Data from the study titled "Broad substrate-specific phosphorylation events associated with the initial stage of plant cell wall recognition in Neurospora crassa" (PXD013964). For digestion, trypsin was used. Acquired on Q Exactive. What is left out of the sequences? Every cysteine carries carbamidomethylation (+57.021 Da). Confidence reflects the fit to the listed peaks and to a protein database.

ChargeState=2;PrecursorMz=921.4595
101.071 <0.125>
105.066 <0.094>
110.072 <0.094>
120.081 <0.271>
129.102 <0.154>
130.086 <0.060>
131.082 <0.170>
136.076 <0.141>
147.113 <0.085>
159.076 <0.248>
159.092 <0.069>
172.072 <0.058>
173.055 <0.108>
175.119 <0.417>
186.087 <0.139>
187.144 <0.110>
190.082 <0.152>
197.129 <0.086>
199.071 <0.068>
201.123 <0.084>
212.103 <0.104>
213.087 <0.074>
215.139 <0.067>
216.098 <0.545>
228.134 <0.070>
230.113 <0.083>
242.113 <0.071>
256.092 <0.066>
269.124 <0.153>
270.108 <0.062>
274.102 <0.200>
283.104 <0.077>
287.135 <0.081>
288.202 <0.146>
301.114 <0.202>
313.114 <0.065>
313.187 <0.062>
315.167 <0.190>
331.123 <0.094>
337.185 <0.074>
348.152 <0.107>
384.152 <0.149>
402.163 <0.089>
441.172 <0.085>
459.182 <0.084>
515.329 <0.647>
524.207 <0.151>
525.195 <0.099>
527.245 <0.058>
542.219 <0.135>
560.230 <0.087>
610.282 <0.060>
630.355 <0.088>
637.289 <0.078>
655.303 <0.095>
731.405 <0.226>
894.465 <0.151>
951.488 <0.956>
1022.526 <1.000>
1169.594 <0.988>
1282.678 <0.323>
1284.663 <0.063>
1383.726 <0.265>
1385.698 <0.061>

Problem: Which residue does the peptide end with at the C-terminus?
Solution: That is arginine (R).

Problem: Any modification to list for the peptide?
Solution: No, none.

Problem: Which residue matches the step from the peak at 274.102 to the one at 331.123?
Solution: Delta = 57.021; match: glycine (G) (residue mass 57.021).

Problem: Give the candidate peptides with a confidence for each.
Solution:
  SADGQTLFAGYTDNIIR (0.99)

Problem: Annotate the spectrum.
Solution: y1 at 175.119, y2 at 288.202, y4 at 515.329, y5 at 630.355, y6 at 731.405, y7 at 894.465, y8 at 951.488, y9 at 1022.526, y10 at 1169.594, y11 at 1282.678, y12 at 1383.726, b2 at 159.076, b3 at 274.102, b4 at 331.123, b5 at 459.182, b6 at 560.230, b3-H2O at 256.092, b4-H2O at 313.114, b5-H2O at 441.172, b6-H2O at 542.219, b7-H2O at 655.303, a2 at 131.082, internal-DG at 173.055, internal-GQ at 186.087, internal-TL-CO at 187.144, internal-TL-H2O at 197.129, internal-QT-H2O at 212.103, internal-TL at 215.139, internal-NI at 228.134, internal-QT at 230.113, internal-GQT-H2O at 269.124, internal-GQT at 287.135, internal-DGQ at 301.114, internal-DGQT at 402.163, immonium Q at 101.071, immonium F at 120.081, immonium Y at 136.076

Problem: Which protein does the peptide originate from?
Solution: Small ribosomal subunit protein RACK1 (cpc-2, Q01369), residues 292 to 308.

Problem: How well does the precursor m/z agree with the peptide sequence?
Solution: The deviation from the calculated m/z of 921.4550 is +4.8 ppm.

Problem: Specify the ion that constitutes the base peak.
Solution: Peak at m/z 1022.526, assigned y9: the last 9 residues (AGYTDNIIR), charge 1+.

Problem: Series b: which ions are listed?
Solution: b2, b3, b4, b5 and b6.